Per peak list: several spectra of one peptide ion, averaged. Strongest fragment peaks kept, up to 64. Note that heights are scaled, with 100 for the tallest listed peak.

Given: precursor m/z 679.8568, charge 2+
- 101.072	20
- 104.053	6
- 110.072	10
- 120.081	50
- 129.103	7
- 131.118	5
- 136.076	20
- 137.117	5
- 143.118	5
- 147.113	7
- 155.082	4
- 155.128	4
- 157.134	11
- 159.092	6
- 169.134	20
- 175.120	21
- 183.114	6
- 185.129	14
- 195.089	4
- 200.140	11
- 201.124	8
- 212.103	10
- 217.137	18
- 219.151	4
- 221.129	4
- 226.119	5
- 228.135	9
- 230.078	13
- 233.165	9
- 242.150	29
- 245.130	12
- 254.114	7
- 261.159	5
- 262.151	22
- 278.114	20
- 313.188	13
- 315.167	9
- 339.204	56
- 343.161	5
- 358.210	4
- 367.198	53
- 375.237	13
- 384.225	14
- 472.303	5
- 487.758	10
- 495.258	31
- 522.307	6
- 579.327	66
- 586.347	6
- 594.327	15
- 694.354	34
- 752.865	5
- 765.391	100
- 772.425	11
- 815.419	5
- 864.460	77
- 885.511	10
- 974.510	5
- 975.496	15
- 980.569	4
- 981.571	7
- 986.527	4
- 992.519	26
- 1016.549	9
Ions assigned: 175.12 is y(1) +R, 262.15 is y(2) +S, 375.24 is y(3) +I, 522.31 is y(4) +F, 579.33 is y(5) +G, 694.35 is y(6) +D, 765.39 is y(7) +A, 864.46 is y(8) +V, 992.52 is y(9) +Q, 254.11 is b(3) +Q[Gln->pyro-Glu]AA, 367.20 is b(4) +L, 495.26 is b(5) +Q, 594.33 is b(6) +V, 358.21 is y(3)-NH3, 974.51 is y(9)-H2O, 975.50 is y(9)-NH3, 487.76 is y(9)-H2O++, 155.08 is a(2), 226.12 is a(3), 339.20 is a(4), 157.13 is int AL-CO, 183.11 is int IS-H2O, 185.13 is int AL, 200.14 is int QV-CO, 201.12 is int IS, 228.14 is int QV, 233.17 is int FI-CO, 242.15 is int LQ, 261.16 is int FI, 313.19 is int ALQ, 343.16 is int VADG, 384.23 is int AALQ, 101.07 is Imm-Q, 120.08 is Imm-F
Best hit: Q[Gln->pyro-Glu]AALQVADGFISR
Confidence in the match: 99%
Mods: cyclisation to pyroglutamate on Q1; Elemental formula: C60H95N17O19; Calculated monoisotopic mass: 1357.6990 Da; Protein's organism: Mus musculus; Order not fixed by the main ion series: Q1-A3

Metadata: The analysed material came from Mus musculus. Ion dissociation was performed by HCD.